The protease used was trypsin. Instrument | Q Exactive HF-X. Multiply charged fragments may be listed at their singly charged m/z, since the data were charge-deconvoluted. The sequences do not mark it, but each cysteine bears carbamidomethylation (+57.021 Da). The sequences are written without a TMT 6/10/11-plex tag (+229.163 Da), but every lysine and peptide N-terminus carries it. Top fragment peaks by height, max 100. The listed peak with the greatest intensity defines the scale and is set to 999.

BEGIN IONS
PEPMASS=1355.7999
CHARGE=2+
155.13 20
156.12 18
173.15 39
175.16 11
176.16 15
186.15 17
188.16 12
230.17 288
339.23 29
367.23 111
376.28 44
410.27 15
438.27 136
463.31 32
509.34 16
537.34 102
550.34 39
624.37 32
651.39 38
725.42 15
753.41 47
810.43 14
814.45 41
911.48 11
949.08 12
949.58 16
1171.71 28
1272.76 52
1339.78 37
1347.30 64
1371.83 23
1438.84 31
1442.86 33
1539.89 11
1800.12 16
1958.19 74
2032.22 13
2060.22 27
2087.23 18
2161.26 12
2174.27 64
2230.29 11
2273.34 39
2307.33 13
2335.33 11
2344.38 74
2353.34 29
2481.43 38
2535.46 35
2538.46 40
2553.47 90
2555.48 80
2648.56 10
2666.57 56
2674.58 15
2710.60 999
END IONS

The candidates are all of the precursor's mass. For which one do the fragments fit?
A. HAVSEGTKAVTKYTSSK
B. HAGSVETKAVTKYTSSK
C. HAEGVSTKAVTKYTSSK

The answer is HAVSEGTKAVTKYTSSK, option A.

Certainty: 99%
Annotation: 230.17 is whole tag, 339.23 is a1, 367.23 is b1, 376.28 is y1, 410.27 is a2, 438.27 is b2, 463.31 is y2, 509.34 is a3, 537.34 is b3, 550.34 is y3, 624.37 is b4, 651.39 is y4, 725.42 is a5, 753.41 is b5, 810.43 is b6, 814.45 is y5, 911.48 is b7, 949.08 is b12²⁺, 949.58 is b12²⁺ M+1, 1171.71 is y6, 1272.76 is y7, 1339.78 is b9, 1347.30 is precursor-NH3²⁺, 1371.83 is y8, 1438.84 is b10, 1442.86 is y9, 1539.89 is b11, 1800.12 is y10, 1958.19 is y12, 2032.22 is a13, 2060.22 is b13, 2087.23 is y13, 2161.26 is b14, 2174.27 is y14, 2230.29 is b15-H2O, 2273.34 is y15, 2307.33 is a16, 2335.33 is b16, 2344.38 is y16, 2710.60 is precursor